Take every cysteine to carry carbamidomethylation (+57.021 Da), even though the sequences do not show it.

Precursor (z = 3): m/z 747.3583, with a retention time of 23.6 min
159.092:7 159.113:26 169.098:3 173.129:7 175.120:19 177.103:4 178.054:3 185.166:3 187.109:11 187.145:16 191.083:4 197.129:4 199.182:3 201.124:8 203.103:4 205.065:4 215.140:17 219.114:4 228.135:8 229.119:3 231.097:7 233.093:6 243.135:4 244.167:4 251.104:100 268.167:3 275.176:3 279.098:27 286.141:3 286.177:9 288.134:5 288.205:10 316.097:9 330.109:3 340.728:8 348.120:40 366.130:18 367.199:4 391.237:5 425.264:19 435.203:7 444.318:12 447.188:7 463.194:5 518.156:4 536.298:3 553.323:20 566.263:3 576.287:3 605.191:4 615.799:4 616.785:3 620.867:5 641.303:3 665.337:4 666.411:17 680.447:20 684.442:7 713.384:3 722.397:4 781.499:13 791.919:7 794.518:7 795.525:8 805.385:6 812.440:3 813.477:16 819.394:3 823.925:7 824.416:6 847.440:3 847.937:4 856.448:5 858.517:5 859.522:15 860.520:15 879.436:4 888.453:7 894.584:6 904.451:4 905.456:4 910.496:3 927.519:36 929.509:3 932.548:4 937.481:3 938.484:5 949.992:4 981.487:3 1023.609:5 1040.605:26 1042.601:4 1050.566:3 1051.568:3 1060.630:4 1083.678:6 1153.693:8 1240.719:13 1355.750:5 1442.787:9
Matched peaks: y1 +R (175.12) | y2 +L (288.21) | y3 +H (425.26) | y4 +Q (553.32) | y5 +L (666.41) | y6 +F (813.48) | y7 +N (927.52) | y8 +L (1040.61) | y9 +L (1153.69) | y10 +S (1240.72) | y10^2 (620.87) | y11 +D (1355.75) | y12 +S (1442.79) | y14^2 +GM(ox) (823.93) | y15^2 +E (888.45) | y17^2 +SV (981.49) | b2 +DY (279.10) | b3 +S (366.13) | y4-NH3 (536.30) | y7-NH3 (910.50) | y12-NH3^2 (713.38) | y14-CH4SO^2 (791.92) | y15-CH4SO^2 (856.45) | y15-H2O^2 (879.44) | b3-H2O (348.12) | b4-H2O (447.19) | a2 (251.10) | SV-CO internal (159.11) | SV-H2O internal (169.10) | SL-CO internal (173.13) | SV internal (187.11) | SL internal (201.12) | GM(ox) internal (205.07) | LN internal (228.14) | VE internal (229.12) | VEG internal (286.14)
Best candidate: DYSVEGM(ox)SDSLLNFLQHLR (99%)
PTMs: oxidation on M7
Formula: C97H150N26O33S
Calculated monoisotopic mass: 2239.0579 Da
Error: -2.2 ppm
Matched intensity: 58%
Protein match: General transcription factor IIH subunit 4 (GTF2H4, Q92759)
Position in protein: 248-266

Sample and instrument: Derived from Homo sapiens. Sample details: strain: 786-O; material: cell lysate immunoprecipitate; health: clear cell renal cell carcinoma; treatment: MG132; time: 6 h; extract: anti-WRNIP1 immunoprecipitation. The proteins had been digested by trypsin. Fragmentation by HCD; spectra measured on Q Exactive HF.